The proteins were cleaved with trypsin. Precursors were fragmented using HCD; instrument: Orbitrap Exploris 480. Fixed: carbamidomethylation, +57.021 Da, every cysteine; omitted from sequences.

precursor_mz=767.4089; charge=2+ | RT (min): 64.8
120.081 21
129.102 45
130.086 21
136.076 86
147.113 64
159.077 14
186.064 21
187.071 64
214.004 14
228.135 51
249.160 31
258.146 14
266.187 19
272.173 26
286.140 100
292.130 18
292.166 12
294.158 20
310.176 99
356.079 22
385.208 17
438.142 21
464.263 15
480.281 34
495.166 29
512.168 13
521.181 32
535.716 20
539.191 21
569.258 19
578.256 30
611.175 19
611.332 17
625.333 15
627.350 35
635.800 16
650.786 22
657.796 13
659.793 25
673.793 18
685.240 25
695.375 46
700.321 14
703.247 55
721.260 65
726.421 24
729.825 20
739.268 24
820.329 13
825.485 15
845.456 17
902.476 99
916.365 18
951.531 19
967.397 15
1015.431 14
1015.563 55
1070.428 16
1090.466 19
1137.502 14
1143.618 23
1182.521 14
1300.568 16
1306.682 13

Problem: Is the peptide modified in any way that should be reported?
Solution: None.

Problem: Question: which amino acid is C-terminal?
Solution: Arginine, symbol R.

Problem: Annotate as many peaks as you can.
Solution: y2 +PR = 272.173 | y7 = 845.456 | y8 +G = 902.476 | y9 +I = 1015.563 | y10 +Q = 1143.618 | y11 +Y = 1306.682 | b2 +IN = 228.135 | immonium Y = 136.076

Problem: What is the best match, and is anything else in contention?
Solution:
  INYQIGTMIEVPR (99%)

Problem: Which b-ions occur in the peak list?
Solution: b2.